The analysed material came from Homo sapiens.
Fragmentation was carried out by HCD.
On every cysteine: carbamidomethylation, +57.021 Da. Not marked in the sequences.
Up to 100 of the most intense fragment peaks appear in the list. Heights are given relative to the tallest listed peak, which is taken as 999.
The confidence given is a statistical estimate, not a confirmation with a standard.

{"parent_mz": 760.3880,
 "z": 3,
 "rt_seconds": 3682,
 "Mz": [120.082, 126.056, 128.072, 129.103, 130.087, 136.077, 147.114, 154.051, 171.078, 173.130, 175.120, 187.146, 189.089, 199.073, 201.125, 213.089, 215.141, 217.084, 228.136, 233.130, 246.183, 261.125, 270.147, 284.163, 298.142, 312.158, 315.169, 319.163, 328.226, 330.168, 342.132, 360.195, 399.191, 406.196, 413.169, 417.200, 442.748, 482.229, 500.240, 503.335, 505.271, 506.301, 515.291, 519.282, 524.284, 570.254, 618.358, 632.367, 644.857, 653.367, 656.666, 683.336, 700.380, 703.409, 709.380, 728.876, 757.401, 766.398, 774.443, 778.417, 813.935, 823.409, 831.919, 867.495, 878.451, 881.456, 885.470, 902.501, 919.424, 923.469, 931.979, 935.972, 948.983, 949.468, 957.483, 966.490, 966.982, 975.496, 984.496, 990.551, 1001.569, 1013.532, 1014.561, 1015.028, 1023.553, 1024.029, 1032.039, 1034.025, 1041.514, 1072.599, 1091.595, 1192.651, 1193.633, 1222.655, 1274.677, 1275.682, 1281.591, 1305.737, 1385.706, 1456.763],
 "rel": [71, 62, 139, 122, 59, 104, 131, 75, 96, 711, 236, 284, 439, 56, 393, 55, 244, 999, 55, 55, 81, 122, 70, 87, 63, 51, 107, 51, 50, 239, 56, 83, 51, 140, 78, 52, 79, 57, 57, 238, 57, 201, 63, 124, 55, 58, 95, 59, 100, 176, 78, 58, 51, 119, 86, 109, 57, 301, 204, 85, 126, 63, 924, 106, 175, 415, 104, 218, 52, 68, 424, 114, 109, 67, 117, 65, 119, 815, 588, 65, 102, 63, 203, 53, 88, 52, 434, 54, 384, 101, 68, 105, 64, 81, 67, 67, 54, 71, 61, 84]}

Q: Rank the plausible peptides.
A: SELSTVMNEQITGRDDLSKR
Match confidence: secure, 99%

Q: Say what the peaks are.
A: 175.120: y1 +R | 503.335: y4 +LSK | 618.358: y5 +D | 524.284: y9++ | 644.857: y11++ +QI | 709.380: y12++ +E | 766.398: y13++ +N | 831.919: y14++ +M | 881.456: y15++ +V | 931.979: y16++ +T | 975.496: y17++ +S | 1032.039: y18++ +L | 217.084: b2 +SE | 330.168: b3 +L | 417.200: b4 +S | 700.380: y12-H2O++ | 757.401: y13-H2O++ | 823.409: y14-NH3++ | 923.469: y16-NH3++ | 966.490: y17-H2O++ | 966.982: y17-NH3++ | 199.073: b2-H2O | 312.158: b3-H2O | 399.191: b4-H2O | 500.240: b5-H2O | 189.089: a2 | 173.130: internal LS-CO | 187.146: internal IT-CO | 201.125: internal LS | 215.141: internal IT

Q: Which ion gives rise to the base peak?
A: What appears at m/z 217.084 is b2, namely the first 2 residues (SE), charge 1+.